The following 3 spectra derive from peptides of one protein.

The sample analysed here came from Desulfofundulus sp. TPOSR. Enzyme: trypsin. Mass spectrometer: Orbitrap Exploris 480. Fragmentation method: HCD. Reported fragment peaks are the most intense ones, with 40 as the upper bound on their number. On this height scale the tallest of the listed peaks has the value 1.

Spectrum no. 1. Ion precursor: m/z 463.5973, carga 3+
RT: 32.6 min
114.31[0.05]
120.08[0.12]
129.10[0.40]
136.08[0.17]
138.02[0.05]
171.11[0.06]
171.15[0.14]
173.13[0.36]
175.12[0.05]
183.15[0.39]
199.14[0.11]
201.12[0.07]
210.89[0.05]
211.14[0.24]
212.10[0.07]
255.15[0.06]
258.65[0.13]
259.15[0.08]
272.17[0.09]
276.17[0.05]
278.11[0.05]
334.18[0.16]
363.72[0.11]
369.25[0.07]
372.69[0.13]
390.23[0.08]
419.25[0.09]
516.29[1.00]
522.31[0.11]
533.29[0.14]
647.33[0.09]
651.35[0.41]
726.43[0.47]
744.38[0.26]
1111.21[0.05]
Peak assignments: imm. F at 120.08, imm. Y at 136.08, a2 at 171.15, y1 at 175.12, b2 at 199.14, y2-NH3 at 255.15, y2 at 272.17, VAY internal at 334.18, b4 at 369.25, y6++ at 372.69, y4 at 533.29, y5 at 647.33, y6 at 744.38
Top candidate: VVVAYLPNNFPR
Confidence: confident

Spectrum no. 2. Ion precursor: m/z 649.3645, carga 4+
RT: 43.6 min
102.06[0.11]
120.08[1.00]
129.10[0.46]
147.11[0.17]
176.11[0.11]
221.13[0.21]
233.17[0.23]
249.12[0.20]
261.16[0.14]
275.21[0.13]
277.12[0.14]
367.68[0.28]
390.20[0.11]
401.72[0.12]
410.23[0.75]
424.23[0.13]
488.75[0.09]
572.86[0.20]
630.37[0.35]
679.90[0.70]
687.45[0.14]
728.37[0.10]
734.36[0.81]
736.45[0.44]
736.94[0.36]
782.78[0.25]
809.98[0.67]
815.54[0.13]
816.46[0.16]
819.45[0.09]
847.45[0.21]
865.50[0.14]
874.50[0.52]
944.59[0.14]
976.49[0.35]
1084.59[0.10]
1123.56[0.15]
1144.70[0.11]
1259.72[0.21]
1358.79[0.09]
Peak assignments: imm. E at 102.06, imm. F at 120.08, y1-H2O at 129.10, y1 at 147.11, a2 at 221.13, FI-CO internal at 233.17, b2 at 249.12, FI internal at 261.16, y2 at 275.21, EF internal at 277.12, b6++ at 367.68, IEF internal at 390.20, b7++ at 424.23, b8++ at 488.75, y10++ at 572.86, y11++ at 630.37, y12++ at 679.90, y6 at 687.45, b6 at 734.36, y20+++ at 782.78, y14++ at 809.98, y7 at 815.54, y21+++ at 816.46, a7 at 819.45, b7 at 847.45, y15-H2O++ at 865.50, y15++ at 874.50, y8 at 944.59, b8 at 976.49, b9 at 1123.56, y10 at 1144.70, y11 at 1259.72, y12 at 1358.79
Top candidate: FTTRNNIEFIVDSLEKVEALKK
Confidence: confident

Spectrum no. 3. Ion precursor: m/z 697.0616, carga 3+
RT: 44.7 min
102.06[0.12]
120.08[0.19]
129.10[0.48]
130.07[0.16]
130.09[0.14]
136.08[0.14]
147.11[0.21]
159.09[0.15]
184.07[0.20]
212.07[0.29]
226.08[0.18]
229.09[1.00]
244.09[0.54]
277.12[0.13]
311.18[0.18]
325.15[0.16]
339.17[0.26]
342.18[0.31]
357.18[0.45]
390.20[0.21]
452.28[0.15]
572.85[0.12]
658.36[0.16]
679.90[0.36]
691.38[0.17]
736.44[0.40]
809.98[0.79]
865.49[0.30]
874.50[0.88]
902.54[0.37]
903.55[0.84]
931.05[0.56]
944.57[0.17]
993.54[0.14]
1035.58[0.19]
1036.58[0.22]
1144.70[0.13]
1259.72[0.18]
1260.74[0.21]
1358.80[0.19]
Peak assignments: imm. E at 102.06, imm. F at 120.08, y1-H2O at 129.10, y1-NH3 at 130.09, y1 at 147.11, b2-NH3 at 212.07, b2 at 229.09, EF internal at 277.12, b3-NH3 at 325.15, NIE-H2O internal at 339.17, b3 at 342.18, NIE internal at 357.18, y10++ at 572.85, y12++ at 679.90, precursor-NH3+++ at 691.38, y13++ at 736.44, y14++ at 809.98, y15-H2O++ at 865.49, y15++ at 874.50, y16++ at 931.05, y8 at 944.57, y10 at 1144.70, y11 at 1259.72, y12 at 1358.80
Top candidate: NNIEFIVDSLEKVEALKK
Confidence: confident

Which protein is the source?
Dissimilatory sulfite reductase beta subunit (SAMN02745219_00873, A0A1M6DA33, Desulfofundulus thermosubterraneus).

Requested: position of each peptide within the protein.
FTTRNNIEFIVDSLEKVEALKK (98-119), NNIEFIVDSLEKVEALKK (102-119), VVVAYLPNNFPR (301-312).

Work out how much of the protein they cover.
Of the 395 residues in the protein, the peptides cover 34, or 9%.